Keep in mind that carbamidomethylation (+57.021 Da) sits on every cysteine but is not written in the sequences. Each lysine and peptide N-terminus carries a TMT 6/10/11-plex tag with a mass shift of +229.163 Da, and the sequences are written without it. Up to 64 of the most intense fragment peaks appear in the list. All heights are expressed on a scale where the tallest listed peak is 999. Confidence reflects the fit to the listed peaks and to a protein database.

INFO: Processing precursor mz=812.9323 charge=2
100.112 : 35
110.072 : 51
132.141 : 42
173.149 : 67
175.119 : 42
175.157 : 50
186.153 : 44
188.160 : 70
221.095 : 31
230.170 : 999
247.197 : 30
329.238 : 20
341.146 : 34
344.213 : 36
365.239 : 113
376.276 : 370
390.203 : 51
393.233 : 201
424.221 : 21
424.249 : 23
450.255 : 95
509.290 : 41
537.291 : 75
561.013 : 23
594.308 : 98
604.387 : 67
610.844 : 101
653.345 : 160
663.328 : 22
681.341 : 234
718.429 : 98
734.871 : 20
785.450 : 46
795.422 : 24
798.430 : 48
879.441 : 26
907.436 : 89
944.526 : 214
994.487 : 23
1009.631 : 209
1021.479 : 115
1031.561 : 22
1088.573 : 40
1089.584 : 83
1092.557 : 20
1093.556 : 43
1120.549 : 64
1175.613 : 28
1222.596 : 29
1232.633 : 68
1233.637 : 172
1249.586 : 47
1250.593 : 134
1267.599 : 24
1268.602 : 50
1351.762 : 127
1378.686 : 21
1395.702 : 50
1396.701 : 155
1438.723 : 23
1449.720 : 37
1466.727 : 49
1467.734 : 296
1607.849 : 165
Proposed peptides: {"YGSGSPENVEK": "99%"}
Modified residues: only the fixed ones
Theoretical neutral mass: 1623.8510 Da
Bond coverage: 9 of 10
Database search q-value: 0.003
Precursor neutral mass: 1623.850 Da
Specificity: one end was not made by the enzyme
Order not shown by the fragments: P6-E7
Marked peaks:
y1 +K: 376.276
y3 +VE: 604.387
y4 +N: 718.429
y6 +PE: 944.526
y7 +S: 1031.561
y8 +G: 1088.573
y9 +S: 1175.613
y10 +G: 1232.633
b1 +Y: 393.233
b2 +G: 450.255
b3 +S: 537.291
b4 +G: 594.308
b5 +S: 681.341
b7 +PE: 907.436
b8 +N: 1021.479
b9 +V: 1120.549
b10 +E: 1249.586
b5-H2O: 663.328
a1: 365.239
a3: 509.290
a5: 653.345
a7: 879.441
a9: 1092.557
internal PEN: 341.146
cleaved tag: 230.170

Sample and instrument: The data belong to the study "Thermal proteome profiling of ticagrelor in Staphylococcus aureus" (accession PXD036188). Sample species: Staphylococcus aureus. Experimental condition: tmt mix: ticagrelor doses and temperatures (2D thermal proteome profiling). Digestion of the proteins employed trypsin. Measured on Q Exactive.